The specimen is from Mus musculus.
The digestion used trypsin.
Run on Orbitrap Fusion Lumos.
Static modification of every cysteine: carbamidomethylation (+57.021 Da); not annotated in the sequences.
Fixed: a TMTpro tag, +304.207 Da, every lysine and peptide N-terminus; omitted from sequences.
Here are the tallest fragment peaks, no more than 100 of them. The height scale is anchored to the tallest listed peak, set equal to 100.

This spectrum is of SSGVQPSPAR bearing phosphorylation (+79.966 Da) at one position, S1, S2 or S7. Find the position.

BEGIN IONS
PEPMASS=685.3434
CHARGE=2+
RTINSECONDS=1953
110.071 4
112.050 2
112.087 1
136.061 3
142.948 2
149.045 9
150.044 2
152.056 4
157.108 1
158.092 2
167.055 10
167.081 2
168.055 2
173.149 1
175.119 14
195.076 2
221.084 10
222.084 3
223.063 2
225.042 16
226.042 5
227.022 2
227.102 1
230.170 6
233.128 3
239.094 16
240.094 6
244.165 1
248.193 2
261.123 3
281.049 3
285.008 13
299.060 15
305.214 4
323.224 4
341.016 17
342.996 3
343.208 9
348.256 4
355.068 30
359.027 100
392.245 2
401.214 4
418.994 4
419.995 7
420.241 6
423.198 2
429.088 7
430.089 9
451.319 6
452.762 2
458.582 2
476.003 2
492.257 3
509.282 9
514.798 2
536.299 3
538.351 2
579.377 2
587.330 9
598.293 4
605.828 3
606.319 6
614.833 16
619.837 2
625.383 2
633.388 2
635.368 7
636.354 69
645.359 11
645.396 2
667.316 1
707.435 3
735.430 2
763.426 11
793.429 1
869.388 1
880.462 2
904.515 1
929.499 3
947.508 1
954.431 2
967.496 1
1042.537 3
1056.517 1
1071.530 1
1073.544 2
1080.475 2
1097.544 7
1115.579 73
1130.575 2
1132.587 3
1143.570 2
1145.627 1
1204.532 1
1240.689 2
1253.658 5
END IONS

b3 at 536.299, b4 at 635.368 and b5 at 763.426: consistent with S7, not with S2. b3 at 536.299, b4 at 635.368 and b5 at 763.426 can be matched with the modification on S7, but not with it on S1. The answer is S7, corresponding to SSGVQPS[Phospho]PAR.

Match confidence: high, 99%
Fragment assignments: 112.087 immonium R-17, 157.108 y1-18, 158.092 y1-17, 175.119 y1, 305.214 whole tag, 343.208 y3, 392.245 b1, 509.282 y5-98, 536.299 b3, 635.368 b4, 636.354 parent-98^2+, 735.430 a5, 763.426 b5, 793.429 y8-98, 880.462 y9-98, 929.499 b7-98